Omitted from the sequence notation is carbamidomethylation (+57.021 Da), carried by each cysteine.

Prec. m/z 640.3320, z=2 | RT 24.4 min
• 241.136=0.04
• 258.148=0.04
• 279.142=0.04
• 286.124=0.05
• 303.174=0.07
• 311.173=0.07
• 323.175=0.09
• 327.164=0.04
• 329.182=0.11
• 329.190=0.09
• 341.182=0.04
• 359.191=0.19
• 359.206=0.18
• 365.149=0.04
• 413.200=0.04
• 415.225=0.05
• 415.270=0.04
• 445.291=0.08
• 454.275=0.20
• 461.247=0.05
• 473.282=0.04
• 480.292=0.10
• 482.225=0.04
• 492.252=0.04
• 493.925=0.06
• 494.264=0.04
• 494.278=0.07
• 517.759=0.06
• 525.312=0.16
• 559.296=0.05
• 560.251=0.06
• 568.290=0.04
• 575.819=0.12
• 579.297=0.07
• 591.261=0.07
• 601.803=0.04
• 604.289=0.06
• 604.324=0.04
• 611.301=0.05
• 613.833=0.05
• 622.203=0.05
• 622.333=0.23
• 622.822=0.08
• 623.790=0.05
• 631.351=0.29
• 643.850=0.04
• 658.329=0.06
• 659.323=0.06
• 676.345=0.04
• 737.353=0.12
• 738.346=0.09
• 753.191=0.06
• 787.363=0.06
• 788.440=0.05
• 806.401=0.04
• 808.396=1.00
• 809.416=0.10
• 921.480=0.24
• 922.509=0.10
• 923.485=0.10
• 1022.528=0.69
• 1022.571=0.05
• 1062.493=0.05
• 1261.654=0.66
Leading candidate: EKTLADQFEAK
Estimated confidence: very strong
Elemental formula: C56H90N14O20
Mass error: +3.0 ppm
Matched intensity: 48%
Bond coverage: 8 of 10
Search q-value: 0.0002
Residues the ladder does not order: F8-E9, A10-K11
Assigned peaks:
• 241.136=0.04 [none]
• 258.148=0.04 [b2]
• 279.142=0.04 [none]
• 286.124=0.05 [none]
• 303.174=0.07 [none]
• 311.173=0.07 [none]
• 323.175=0.09 [none]
• 327.164=0.04 [none]
• 329.182=0.11 [y3-H2O]
• 329.190=0.09 [none]
• 341.182=0.04 [b3-H2O]
• 359.191=0.19 [b3]
• 359.206=0.18 [none]
• 365.149=0.04 [none]
• 413.200=0.04 [none]
• 415.225=0.05 [none]
• 415.270=0.04 [none]
• 445.291=0.08 [none]
• 454.275=0.20 [b4-H2O]
• 461.247=0.05 [y8++]
• 473.282=0.04 [none]
• 480.292=0.10 [none]
• 482.225=0.04 [none]
• 492.252=0.04 [none]
• 493.925=0.06 [none]
• 494.264=0.04 [y4]
• 494.278=0.07 [none]
• 517.759=0.06 [none]
• 525.312=0.16 [b5-H2O]
• 559.296=0.05 [none]
• 560.251=0.06 [none]
• 568.290=0.04 [none]
• 575.819=0.12 [y10++]
• 579.297=0.07 [none]
• 591.261=0.07 [none]
• 601.803=0.04 [none]
• 604.289=0.06 [none]
• 604.324=0.04 [y5-H2O]
• 611.301=0.05 [none]
• 613.833=0.05 [none]
• 622.203=0.05 [none]
• 622.333=0.23 [y5]
• 622.822=0.08 [none]
• 623.790=0.05 [none]
• 631.351=0.29 [none]
• 643.850=0.04 [none]
• 658.329=0.06 [b6]
• 659.323=0.06 [none]
• 676.345=0.04 [none]
• 737.353=0.12 [y6]
• 738.346=0.09 [none]
• 753.191=0.06 [none]
• 787.363=0.06 [none]
• 788.440=0.05 [none]
• 806.401=0.04 [none]
• 808.396=1.00 [y7]
• 809.416=0.10 [none]
• 921.480=0.24 [y8]
• 922.509=0.10 [none]
• 923.485=0.10 [none]
• 1022.528=0.69 [y9]
• 1022.571=0.05 [none]
• 1062.493=0.05 [b9]
• 1261.654=0.66 [none]

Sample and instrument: Sample origin: Arabidopsis thaliana. Experimental condition: material: seedlings; time: 10 days; extract: anti-GFP immunoprecipitation. The proteins were cleaved with trypsin. MS/MS on timsTOF Pro, fragmentation by CID.